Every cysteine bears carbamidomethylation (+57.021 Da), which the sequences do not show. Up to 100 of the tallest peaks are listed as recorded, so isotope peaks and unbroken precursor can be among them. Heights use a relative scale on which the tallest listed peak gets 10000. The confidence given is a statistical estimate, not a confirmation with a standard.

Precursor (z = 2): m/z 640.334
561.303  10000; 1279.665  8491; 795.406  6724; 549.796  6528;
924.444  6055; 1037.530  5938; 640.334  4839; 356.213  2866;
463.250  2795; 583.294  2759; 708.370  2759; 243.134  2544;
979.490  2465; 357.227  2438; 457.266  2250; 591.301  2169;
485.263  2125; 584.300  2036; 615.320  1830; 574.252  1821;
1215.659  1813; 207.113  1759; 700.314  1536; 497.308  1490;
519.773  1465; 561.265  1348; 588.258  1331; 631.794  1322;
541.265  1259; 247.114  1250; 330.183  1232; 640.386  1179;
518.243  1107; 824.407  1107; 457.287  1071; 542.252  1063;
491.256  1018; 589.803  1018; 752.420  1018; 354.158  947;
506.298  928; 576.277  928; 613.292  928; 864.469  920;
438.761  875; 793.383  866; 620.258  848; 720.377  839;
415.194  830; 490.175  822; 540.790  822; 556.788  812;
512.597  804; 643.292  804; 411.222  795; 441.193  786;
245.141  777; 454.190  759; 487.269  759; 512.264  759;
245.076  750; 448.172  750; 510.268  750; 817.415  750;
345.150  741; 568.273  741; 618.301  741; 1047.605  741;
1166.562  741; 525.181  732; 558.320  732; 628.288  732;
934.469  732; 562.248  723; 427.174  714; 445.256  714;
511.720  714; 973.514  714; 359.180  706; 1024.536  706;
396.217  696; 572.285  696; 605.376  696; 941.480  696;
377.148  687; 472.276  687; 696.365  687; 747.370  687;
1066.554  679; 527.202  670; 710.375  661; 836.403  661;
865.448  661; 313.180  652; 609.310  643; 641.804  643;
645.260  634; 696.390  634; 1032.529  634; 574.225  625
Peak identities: 561.303 (y5), 708.370 (y6 +F), 795.406 (y7 +S), 924.444 (y8 +E), 1037.530 (y9 +L), 1166.562 (y10 +E), 243.134 (b2 +IE), 356.213 (b3 +L), 485.263 (b4 +E), 572.285 (b5 +S), 497.308 (y5-CH4SO), 510.268 (y9-H2O²⁺), 457.266 (a4), 640.334 (p²⁺)
Peptide: IELESFPM(+15.99)IGK
Reliability: secure, 99%
PTMs: oxidation on M8; Theoretical neutral mass: 1278.6530 Da; Intensity explained: 33%; Protein match: Glutathione hydrolase proenzyme (ECM38, Q05902); Protein positions: 602-612; Species: Saccharomyces cerevisiae; Precursor neutral mass: 1278.653 Da

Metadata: Biological source: Saccharomyces cerevisiae. Conditions of this sample: strain: BY4741; material: isolated vacuoles; genotype: wild type; time: stationary phase. Enzyme used for proteolysis: trypsin.